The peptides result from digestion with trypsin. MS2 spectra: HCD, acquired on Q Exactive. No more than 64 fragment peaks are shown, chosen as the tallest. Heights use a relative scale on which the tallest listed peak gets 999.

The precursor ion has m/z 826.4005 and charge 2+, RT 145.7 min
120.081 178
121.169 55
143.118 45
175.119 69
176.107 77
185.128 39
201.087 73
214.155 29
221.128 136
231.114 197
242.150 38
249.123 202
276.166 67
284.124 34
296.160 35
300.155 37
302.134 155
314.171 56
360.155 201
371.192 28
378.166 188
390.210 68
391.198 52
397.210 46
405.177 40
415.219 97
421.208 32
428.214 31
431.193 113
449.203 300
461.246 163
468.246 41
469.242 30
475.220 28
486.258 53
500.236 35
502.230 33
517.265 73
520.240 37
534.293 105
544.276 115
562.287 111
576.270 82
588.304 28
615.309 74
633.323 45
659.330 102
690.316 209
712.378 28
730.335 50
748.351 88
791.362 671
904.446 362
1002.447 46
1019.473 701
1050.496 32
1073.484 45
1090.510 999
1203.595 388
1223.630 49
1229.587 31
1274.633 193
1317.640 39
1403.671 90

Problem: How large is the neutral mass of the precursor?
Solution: Multiplying (m/z − 1.00728) by 2 gives a neutral mass of 1650.786 Da.

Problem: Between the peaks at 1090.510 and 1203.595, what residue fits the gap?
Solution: A gap of 113.085 fits leucine or isoleucine (L/I), residue mass 113.084.

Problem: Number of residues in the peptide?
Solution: Number of residues: 15.

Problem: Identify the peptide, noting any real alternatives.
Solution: FTEALADITNDANTR - 0.99

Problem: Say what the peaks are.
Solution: y10 (1090.510); y9 (1019.473); y7 (791.362); y11 (1203.595); y8 (904.446); b4 (449.203); y6 (690.316); b2 (249.123); b3-H2O (360.155); b2-H2O (231.114); y12 (1274.633); b3 (378.166); imm(F) (120.081); y4 (461.246); int TEA (302.134); a2 (221.128); b5-H2O (544.276); b4-H2O (431.193); b5 (562.287); a5 (534.293); int TEAL (415.219); y13 (1403.671); b7 (748.351); y5 (576.270); b6-H2O (615.309); int EA (201.087); y1 (175.119); y3 (390.210); y2 (276.166); int EAL (314.171); b7-H2O (730.335); y9-NH3 (1002.447); b6 (633.323); y10-NH3 (1073.484); int AL (185.128); int LAD (300.155); int EAL-H2O (296.160); int TEA-H2O (284.124); a4 (421.208); int ALAD (371.192)

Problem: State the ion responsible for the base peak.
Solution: m/z: 1090.510 | Ion: y10 | Description: the last 10 residues (ADITNDANTR), charge 1+